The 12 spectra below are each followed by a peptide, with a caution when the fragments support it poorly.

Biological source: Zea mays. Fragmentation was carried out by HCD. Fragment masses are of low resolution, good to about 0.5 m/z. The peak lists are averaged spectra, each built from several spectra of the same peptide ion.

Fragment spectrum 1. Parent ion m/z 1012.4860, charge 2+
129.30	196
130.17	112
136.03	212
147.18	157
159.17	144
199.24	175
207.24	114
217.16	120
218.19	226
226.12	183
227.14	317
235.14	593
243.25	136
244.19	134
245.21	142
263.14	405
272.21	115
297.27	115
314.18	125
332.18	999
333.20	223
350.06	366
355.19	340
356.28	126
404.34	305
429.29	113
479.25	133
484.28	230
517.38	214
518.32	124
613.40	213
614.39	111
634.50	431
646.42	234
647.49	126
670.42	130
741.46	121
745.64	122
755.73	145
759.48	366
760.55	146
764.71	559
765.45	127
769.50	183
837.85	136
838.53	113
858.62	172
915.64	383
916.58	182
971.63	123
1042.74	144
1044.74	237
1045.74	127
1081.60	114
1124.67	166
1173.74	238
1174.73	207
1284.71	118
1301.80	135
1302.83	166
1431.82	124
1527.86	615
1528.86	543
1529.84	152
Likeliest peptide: DFSFPEQEEGVIELWAK - secure, 99%
Bond coverage: 14 of 16
Identified fragments:
332.18,b3-H2O
1527.86,y13
235.14,a2
764.71,y13 2+
1528.86,y13 isotope
263.14,b2
915.64,y8
350.06,b3
759.48,y6
404.34,y3
1173.74,y10
1044.74,y9
646.42,y5
218.19,y2
517.38,y4
1174.73,y10 isotope
916.58,y8 isotope
858.62,y7
147.18,y1
760.55,y6 isotope
159.17,immonium W
245.21,b2-H2O
1301.80,y11
479.25,b4-H2O
1045.74,y9 isotope
647.49,y5 isotope
741.46,y6-H2O
1284.71,y11-NH3

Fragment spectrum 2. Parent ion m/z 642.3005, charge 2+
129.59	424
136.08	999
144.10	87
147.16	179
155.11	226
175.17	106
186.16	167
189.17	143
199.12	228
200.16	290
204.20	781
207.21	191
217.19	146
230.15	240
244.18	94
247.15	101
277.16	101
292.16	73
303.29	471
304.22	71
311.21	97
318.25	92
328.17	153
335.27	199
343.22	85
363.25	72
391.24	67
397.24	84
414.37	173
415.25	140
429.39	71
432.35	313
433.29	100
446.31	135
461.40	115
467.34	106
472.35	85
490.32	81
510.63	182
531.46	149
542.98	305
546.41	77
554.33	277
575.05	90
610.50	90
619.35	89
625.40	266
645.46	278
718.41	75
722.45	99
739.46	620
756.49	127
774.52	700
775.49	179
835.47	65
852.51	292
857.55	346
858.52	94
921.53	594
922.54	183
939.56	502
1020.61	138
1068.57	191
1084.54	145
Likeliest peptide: AGAYM(ox)ENVEVGK - secure, 99%
Bond coverage: 9 of 11
Identified fragments:
136.08,immonium Y
204.20,y2
774.52,y7
921.53,y8
303.29,y3
432.35,y4
542.98,y9 2+
852.51,b8
200.16,b3
645.46,y6
335.27,a4
922.54,y8 isotope
775.49,y7 isotope
147.16,y1
414.37,y4-H2O
186.16,y2-H2O
531.46,y5
1084.54,y9
756.49,y7-H2O
461.40,y8 2+
433.29,y4 isotope
363.25,b4
835.47,b8-NH3

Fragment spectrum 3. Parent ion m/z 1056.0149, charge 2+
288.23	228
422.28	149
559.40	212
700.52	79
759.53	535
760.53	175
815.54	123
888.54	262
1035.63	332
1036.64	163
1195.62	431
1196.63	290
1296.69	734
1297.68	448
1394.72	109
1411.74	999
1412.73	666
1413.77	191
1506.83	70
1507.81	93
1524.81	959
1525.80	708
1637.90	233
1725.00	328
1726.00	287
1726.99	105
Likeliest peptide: APAFSILDTC(cam)FEGQASQLR - secure, 99%
Bond coverage: 10 of 18
Identified fragments:
1411.74,y12
1524.81,y13
1296.69,y11
1525.80,y13 isotope
1412.73,y12 isotope
759.53,y7
1297.68,y11 isotope
1195.62,y10
1035.63,y9
1725.00,y15
1196.63,y10 isotope
1726.00,y15 isotope
888.54,y8
1637.90,y14
288.23,y2
559.40,a6
760.53,y7 isotope
1036.64,y9 isotope
815.54,b8
1394.72,y12-NH3
1507.81,y13-NH3
700.52,b7
1506.83,y13-H2O

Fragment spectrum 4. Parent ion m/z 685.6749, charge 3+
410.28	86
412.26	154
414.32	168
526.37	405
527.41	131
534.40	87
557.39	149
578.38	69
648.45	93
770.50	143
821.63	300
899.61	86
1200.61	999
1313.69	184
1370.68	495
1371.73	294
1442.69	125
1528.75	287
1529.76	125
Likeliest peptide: ALGATLSAGLSDTQQDVHDR - probable, 90%
Bond coverage: 7 of 19
Identified fragments:
1200.61,y10
1370.68,y12
526.37,y4
821.63,y15 2+
1371.73,y12 isotope
1528.75,y14
1313.69,y11
414.32,b5
557.39,y9 2+
648.45,y11-H2O 2+
410.28,y3-NH3

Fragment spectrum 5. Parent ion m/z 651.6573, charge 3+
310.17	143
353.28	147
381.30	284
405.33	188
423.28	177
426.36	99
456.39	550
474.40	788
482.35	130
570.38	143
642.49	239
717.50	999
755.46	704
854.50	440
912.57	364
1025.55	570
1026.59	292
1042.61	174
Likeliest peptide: AN(deam)GHIFNVGNPNNEVTVR - favoured, 75% / ANGHIFN(deam)VGNPNNEVTVR - outside chance, 10%
Identified fragments, assuming the first:
717.50,y6
474.40,y4
755.46,b7
1025.55,b10
456.39,b9 2+
854.50,b8
1026.59,b10 isotope
381.30,b4
1042.61,y9
353.28,a4

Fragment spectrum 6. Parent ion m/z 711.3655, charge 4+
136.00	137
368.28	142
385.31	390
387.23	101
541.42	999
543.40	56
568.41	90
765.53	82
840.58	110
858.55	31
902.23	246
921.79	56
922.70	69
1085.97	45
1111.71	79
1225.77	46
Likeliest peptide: ASVEPMGEESDHVHIIALSDALGVPIR - probable, 90%
Bond coverage: 6 of 26
Identified fragments:
541.42,y5
385.31,y3
902.23,b17 2+
368.28,y3-NH3
840.58,y8
387.23,b4
1111.71,y11

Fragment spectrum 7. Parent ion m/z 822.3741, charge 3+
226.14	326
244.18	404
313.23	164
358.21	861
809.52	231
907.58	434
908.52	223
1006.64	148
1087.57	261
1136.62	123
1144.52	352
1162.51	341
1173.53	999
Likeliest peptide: EDDNHVYMTGPAEVVFYGSVVH - uncertain, 60%
Identified fragments:
907.58,y8
1144.52,b10-H2O
1162.51,b10
1087.57,b9-H2O
908.52,y8 isotope
1006.64,y9

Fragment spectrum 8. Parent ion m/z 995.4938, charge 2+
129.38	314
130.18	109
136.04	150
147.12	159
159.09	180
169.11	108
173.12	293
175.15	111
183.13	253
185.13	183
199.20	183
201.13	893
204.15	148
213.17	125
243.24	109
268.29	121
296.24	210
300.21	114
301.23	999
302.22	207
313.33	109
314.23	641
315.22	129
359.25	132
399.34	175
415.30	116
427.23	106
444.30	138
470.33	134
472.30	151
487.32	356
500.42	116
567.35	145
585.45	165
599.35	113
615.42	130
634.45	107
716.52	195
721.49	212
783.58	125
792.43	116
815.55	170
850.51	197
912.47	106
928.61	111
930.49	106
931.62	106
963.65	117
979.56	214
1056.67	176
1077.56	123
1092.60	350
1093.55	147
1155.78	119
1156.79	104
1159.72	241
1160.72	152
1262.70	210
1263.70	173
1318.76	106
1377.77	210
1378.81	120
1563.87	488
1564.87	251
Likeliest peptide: EALIN(deam)ADGIIEESFWPGK - secure, 99%
Bond coverage: 14 of 17
Identified fragments:
301.23,y3
201.13,b2
314.23,b3
1563.87,y14
487.32,y4
1092.60,y9
173.12,a2
183.13,b2-H2O
1564.87,y14 isotope
979.56,y8
721.49,y6
1377.77,y12
1262.70,y11
296.24,b3-H2O
850.51,y7
159.09,immonium W
399.34,a4
1263.70,y11 isotope
585.45,a6
147.12,y1
204.15,y2
1093.55,y9 isotope
470.33,y4-NH3
1378.81,y12 isotope
634.45,y5
427.23,b4

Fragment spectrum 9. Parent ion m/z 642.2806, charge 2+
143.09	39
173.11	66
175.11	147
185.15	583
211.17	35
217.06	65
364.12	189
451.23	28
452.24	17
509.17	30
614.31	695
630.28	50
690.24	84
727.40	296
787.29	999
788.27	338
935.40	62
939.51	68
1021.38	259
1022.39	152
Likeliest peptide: DFSFPEQEER - probable, 90%
Bond coverage: 4 of 9
Identified fragments:
787.29,y6
788.27,y6 isotope
1021.38,y8
1022.39,y8 isotope
175.11,y1
690.24,y5

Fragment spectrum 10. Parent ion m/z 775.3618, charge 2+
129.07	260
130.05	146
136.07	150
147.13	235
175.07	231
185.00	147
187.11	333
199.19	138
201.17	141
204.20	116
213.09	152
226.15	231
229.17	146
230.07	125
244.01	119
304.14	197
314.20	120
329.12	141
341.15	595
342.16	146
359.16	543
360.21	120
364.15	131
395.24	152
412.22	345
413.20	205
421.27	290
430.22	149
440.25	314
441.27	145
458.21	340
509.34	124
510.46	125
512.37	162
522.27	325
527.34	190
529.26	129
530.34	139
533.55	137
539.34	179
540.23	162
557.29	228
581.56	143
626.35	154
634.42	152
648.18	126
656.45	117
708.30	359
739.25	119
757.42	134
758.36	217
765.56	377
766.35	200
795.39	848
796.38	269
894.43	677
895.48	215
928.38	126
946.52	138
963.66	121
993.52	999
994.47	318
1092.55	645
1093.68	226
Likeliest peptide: ENDVVVVSGETGC(cam)GK - secure, 99%
Bond coverage: 12 of 14
Identified fragments:
993.52,y10
795.39,y8
894.43,y9
1092.55,y11
341.15,b3-H2O
359.16,b3
708.30,y7
458.21,b4
187.11,y2-NH3
522.27,y5
994.47,y10 isotope
440.25,b4-H2O
421.27,y4
796.38,y8 isotope
129.07,y1-H2O
147.13,y1
226.15,b2-H2O
557.29,b5
1093.68,y11 isotope
895.48,y9 isotope
539.34,b5-H2O
430.22,a4
364.15,y3
529.26,a5
360.21,b3 isotope
244.01,b2
656.45,b6
204.20,y2

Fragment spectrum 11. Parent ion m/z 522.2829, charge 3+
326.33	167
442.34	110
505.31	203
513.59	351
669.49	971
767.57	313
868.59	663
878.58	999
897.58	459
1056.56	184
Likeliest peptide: ARPALGGTATHPYPR - uncertain, 60%
Identified fragments:
878.58,b10-H2O
669.49,y5 or y13 2+
1056.56,y10
326.33,y5-H2O 2+

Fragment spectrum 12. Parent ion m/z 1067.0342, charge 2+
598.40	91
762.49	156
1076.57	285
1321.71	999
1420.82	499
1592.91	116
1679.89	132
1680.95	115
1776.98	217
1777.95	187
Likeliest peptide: AAVDPSTAVVFAENPDAGFVR - probable, 90%
Bond coverage: 5 of 20
Identified fragments:
1321.71,y12
1420.82,y13
1776.98,y17
1777.95,y17 isotope
1679.89,y16
1592.91,y15
1680.95,y16 isotope